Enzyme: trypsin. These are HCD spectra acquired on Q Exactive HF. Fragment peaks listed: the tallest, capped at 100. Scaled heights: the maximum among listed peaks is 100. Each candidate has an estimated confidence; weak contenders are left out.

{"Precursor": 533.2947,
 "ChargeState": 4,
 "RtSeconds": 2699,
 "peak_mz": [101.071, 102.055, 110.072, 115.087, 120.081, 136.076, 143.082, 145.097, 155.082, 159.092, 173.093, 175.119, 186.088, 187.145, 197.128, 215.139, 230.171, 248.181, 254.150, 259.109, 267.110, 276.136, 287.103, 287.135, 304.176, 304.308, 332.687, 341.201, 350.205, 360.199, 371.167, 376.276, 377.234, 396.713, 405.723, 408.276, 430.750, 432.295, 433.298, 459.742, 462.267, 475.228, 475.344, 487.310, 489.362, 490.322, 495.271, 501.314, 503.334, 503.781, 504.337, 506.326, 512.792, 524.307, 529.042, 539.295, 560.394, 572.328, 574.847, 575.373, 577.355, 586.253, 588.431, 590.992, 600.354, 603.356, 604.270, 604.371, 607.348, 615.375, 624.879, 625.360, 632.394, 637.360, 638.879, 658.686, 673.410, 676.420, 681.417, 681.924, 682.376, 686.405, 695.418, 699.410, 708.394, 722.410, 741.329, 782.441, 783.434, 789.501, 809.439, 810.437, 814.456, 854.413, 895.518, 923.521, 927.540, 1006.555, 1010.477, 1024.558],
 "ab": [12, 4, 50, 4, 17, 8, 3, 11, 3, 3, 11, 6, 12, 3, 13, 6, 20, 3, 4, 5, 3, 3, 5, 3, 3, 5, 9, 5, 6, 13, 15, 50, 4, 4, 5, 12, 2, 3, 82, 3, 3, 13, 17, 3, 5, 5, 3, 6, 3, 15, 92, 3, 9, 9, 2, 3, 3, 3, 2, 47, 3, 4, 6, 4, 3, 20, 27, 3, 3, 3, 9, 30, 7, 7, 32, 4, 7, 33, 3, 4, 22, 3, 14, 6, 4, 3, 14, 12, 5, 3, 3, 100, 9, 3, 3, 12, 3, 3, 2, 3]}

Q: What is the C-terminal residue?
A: Arginine, i.e. R.

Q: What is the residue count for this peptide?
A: Length: 14 residues.

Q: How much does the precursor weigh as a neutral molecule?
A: Evaluating 4 × (m/z − 1.00728) gives 2129.150 Da.

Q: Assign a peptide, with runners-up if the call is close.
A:
1. [TMT6plex]-LK[TMT6plex]DWFGALHEDANR (99%)

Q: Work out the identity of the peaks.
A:
  175.119 y1
  360.199 y3
  475.228 y4
  604.270 y5
  741.329 y6
  371.167 y6++
  854.413 y7
  408.276 b3++
  501.314 b4++
  574.847 b5++
  603.356 b6++
  638.879 b7++
  695.418 b8++
  590.992 b11+++
  586.253 y5-H2O
  686.405 b8-H2O++
  529.042 parent-NH3++++
  276.136 int(FGA)
  102.055 Imm-E
  110.072 Imm-H
  120.081 Imm-F
  159.092 Imm-W
  230.171 cleaved tag